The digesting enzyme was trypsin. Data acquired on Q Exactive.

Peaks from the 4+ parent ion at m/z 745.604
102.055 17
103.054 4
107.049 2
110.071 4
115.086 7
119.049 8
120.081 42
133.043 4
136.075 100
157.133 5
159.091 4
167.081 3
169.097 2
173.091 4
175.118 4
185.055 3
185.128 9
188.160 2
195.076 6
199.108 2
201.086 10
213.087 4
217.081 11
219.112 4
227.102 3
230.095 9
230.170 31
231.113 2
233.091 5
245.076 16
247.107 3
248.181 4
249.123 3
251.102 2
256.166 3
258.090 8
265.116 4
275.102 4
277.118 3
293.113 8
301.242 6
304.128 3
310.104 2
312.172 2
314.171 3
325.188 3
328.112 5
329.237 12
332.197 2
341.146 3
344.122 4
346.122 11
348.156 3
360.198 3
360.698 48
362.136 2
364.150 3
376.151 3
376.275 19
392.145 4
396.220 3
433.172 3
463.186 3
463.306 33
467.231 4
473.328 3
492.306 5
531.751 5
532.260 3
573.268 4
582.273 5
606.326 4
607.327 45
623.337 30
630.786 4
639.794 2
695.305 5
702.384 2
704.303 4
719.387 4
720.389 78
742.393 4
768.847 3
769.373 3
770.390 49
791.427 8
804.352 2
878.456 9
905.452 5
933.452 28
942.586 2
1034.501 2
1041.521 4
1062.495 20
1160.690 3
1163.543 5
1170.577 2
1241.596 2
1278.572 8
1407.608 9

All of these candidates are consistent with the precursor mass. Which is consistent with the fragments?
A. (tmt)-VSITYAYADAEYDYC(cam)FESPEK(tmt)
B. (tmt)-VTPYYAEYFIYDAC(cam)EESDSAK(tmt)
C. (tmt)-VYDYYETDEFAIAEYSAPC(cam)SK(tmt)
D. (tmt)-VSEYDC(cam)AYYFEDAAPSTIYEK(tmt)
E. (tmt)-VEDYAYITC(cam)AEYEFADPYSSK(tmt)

Answer C: (tmt)-VYDYYETDEFAIAEYSAPC(cam)SK(tmt). Matches among the b and y ions: 2 for A, 3 for B, 19 for C, 2 for D and 3 for E.

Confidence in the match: 99%
Fragment ions: 376.275 is y1; 463.306 is y2; 623.337 is y3; 312.172 is y3 2+; 720.389 is y4; 360.698 is y4 2+; 791.427 is y5; 396.220 is y5 2+; 878.456 is y6; 1041.521 is y7; 1241.596 is y9; 329.237 is b1; 607.327 is b3; 770.390 is b4; 933.452 is b5; 1062.495 is b6; 1163.543 is b7; 1278.572 is b8; 1407.608 is b9; 702.384 is y4-H2O; 301.242 is a1; 742.393 is a4; 905.452 is a5; 1034.501 is a6; 157.133 is int. AI-CO; 169.097 is int. AP; 173.091 is int. AE-CO; 185.128 is int. AI; 201.086 is int. AE; 217.081 is int. TD; 219.112 is int. FA; 230.095 is int. PC(cam)-CO; 233.091 is int. YS-H2O; 245.076 is int. DE; 249.123 is int. EF-CO; 251.102 is int. YS; 256.166 is int. AIA; 258.090 is int. PC(cam); 265.116 is int. YE-CO; 275.102 is int. YE-H2O; 277.118 is int. EF; 293.113 is int. YE; 314.171 is int. IAE; 328.112 is int. ETD-H2O; 332.197 is int. FAI; 346.122 is int. ETD; 348.156 is int. EFA; 364.150 is int. AEY; 392.145 is int. DEF; 102.055 is E immonium; 120.081 is F immonium; 133.043 is C(cam) immonium; 136.075 is Y immonium; 230.170 is cleaved tag